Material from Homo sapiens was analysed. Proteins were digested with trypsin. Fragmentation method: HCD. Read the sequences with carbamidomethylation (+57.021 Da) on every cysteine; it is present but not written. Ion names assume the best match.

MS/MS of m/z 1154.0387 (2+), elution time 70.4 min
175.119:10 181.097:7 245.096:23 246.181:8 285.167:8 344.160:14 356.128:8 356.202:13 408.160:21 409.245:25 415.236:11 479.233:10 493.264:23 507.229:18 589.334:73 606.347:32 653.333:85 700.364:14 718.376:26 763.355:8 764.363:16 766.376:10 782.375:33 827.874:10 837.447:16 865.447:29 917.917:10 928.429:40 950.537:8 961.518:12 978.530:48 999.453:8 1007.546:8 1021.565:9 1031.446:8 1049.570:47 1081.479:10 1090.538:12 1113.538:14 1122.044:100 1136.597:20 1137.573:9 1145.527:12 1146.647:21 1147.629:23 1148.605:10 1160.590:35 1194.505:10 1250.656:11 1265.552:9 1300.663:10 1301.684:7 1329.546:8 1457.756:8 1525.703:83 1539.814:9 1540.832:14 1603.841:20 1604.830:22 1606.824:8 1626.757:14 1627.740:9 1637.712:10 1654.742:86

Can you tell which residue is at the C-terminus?
Lysine (K)

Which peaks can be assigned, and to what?
246.181 = y2; 409.245 = y3; 653.333 = y5; 782.375 = y6; 1329.546 = y11; 285.167 = b2; 356.202 = b3; 493.264 = b4; 606.347 = b5; 766.376 = b6; 865.447 = b7; 978.530 = b8; 1049.570 = b9; 1136.597 = b10; 1525.703 = b13; 763.355 = b13^2; 1654.742 = b14; 827.874 = b14^2; 1031.446 = b17^2; 589.334 = y5-64; 718.376 = y6-64; 764.363 = y6-18; 1194.505 = y10-64; 1265.552 = y11-64; 1637.712 = b14-17; 837.447 = a7; 950.537 = a8; 1626.757 = a14; 1122.044 = p-64^2; 1145.527 = p-17^2; 245.096 = internal PM[Oxidation]; 408.160 = internal PM[Oxidation]Y; 507.229 = internal PM[Oxidation]YV

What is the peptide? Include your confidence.
RQAHLCVLASNCDEPM[Oxidation]YVK
Certainty: confident

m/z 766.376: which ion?
What appears at m/z 766.376 is b6, namely the first 6 residues (RQAHLC), charge 1+.

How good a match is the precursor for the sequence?
The calculated m/z comes out at 1154.0376, for an error of +1.0 ppm.

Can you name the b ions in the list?
b2, b3, b4, b5, b6, b7, b8, b9, b10, b13, b14 and b17.